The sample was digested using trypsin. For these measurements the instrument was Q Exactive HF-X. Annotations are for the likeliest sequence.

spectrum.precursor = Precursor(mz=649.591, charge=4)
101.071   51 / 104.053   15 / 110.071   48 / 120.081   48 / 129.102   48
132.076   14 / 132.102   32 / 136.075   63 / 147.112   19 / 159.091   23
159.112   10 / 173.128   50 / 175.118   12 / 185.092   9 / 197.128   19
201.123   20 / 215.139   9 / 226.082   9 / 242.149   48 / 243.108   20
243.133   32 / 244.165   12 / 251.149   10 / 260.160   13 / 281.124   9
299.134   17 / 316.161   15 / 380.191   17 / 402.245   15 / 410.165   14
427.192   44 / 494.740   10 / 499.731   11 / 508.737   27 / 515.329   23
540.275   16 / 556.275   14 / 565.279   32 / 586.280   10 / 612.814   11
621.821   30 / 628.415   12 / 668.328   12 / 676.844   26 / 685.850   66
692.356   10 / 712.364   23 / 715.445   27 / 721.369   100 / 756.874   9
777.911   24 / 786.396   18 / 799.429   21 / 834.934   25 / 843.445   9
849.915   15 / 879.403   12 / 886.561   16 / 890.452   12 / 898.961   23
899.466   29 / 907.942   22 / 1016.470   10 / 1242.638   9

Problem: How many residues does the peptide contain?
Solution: 22 residues.

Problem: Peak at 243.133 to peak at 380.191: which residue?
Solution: Measured gap 137.058 versus residue mass 137.059: a match to histidine (H).

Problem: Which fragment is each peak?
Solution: 132.102 y1; 260.160 y2; 799.429 y7; 243.133 b2; 380.191 b3; 879.403 b7; 1016.470 b8; 508.737 b8++; 565.279 b9++; 1242.638 b10; 621.821 b10++; 685.850 b11++; 721.369 b12++; 777.911 b13++; 834.934 b14++; 898.961 b15++; 242.149 y2-H2O; 499.731 b8-H2O++; 556.275 b9-H2O++; 612.814 b10-H2O++; 676.844 b11-H2O++; 712.364 b12-H2O++; 890.452 b15-NH3++; 215.139 a2; 185.092 internal PS; 243.108 internal NQ; 251.149 internal IH; 281.124 internal PSN-H2O; 299.134 internal PSN; 427.192 internal NQPS; 540.275 internal PSNQL; 101.071 Q immonium; 110.071 H immonium; 120.081 F immonium; 899.466 b15++ M+1

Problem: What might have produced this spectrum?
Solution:
  EIHHSFQHLLQALNQPSNQLQL (prob. 0.99)

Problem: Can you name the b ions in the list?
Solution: b2, b3, b7, b8, b9, b10, b11, b12, b13, b14 and b15.

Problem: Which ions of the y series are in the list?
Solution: y1, y2 and y7.

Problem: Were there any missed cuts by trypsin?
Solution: No, none.